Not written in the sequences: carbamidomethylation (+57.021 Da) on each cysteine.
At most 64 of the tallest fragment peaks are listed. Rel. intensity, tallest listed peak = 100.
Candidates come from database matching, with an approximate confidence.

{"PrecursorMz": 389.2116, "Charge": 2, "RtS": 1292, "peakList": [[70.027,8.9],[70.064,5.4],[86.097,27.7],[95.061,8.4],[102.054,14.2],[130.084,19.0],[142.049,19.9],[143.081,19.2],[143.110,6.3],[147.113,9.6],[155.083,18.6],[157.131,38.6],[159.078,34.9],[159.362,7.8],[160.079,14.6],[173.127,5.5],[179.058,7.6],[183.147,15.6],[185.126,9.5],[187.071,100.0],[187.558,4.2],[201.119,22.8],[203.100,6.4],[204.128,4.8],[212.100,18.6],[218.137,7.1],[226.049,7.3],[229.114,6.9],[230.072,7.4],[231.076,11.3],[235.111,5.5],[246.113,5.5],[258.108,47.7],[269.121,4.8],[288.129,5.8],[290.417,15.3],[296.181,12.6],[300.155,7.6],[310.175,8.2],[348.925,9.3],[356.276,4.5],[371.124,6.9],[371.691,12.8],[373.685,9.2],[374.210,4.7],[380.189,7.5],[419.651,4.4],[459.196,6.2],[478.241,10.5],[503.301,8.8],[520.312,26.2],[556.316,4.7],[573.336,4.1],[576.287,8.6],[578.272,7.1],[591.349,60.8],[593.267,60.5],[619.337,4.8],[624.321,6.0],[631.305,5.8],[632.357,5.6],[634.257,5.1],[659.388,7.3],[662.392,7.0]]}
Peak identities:
- 70.064: imm P
- 86.097: imm L/I
- 147.113: y1
- 159.078: a2
- 187.071: b2
- 258.108: b3
- 296.181: y5^2+
- 310.175: y2
- 374.210: internal-PLY
- 520.312: y4
- 591.349: y5
- 631.305: b6
- 662.392: y6
Match: DAAPLYK
Reliability: high
Calculated monoisotopic mass: 776.4069 Da
Intensity explained: 39%
Bonds covered: 5 of 6
Measured neutral mass: 776.409 Da
Stretches of unproven order: P4-L5

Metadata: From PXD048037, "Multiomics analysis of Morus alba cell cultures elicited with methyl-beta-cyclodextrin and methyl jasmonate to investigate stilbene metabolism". organism=Morus alba. Conditions of this sample: material: suspension culture cells; extract: total protein, phenol extraction, tryptic digest. Digestion: trypsin. Instrument: 6550 iFunnel Q-TOF LC/MS; fragmentation: CID.